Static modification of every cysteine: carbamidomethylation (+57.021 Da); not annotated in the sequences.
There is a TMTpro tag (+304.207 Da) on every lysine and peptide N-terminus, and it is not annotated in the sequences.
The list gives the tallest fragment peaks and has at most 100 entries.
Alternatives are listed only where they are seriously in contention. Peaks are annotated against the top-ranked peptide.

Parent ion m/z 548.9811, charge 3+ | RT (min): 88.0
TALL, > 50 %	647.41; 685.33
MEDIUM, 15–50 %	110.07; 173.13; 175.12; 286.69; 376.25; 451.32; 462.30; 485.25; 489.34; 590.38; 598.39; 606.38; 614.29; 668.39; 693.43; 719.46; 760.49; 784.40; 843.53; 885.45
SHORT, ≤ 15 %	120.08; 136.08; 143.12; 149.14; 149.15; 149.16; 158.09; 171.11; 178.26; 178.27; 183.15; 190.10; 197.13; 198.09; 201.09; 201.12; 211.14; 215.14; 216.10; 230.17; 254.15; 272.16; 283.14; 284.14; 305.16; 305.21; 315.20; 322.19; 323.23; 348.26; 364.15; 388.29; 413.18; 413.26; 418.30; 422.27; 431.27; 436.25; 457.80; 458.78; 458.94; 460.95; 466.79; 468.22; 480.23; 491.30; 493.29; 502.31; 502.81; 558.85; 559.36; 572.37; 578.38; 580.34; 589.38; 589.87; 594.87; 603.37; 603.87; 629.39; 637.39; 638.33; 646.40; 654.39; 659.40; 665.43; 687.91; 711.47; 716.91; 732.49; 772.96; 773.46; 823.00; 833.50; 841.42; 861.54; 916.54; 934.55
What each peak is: y1 (175.12), y2 (322.19), y3 (485.25), y4 (614.29), y5 (685.33), y6 (784.40), y7 (885.45), b1 (376.25), b2 (489.34), b3 (590.38), b4 (647.41), b5 (760.49), b6 (861.54), y1-NH3 (158.09), y2-NH3 (305.16), y3-NH3 (468.22), b3-H2O (572.37), b4-H2O (629.39), b6-H2O (843.53), a1 (348.26), a5 (732.49), int. GL-CO (143.12), int. GL (171.11), int. TV-CO (173.13), int. LT-H2O (197.13), int. AE (201.09), int. TV (201.12), int. LT (215.14), int. LTG-H2O (254.15), int. LTG (272.16), int. AEY (364.15), F immonium (120.08), Y immonium (136.08), tag ion (305.21)
First choice: ALTGLTVAEYFR, 99%
PTMs: only the fixed ones
Monoisotopic mass: 1643.9207 Da
Error: +0.4 ppm
Intensity explained: 53%
Bonds covered: 11 of 11
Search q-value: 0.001
From protein: ATP synthase F(1) complex catalytic subunit beta, mitochondrial (Atp5f1b, P56480)
Taxon: Mus musculus
Neutral mass: 1643.921 Da

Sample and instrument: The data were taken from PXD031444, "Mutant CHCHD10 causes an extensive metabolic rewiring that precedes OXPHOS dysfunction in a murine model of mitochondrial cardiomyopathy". Species: Mus musculus. Experimental condition: material: heart. Protein cleavage by trypsin. Spectra were recorded on Orbitrap Fusion Lumos using HCD fragmentation.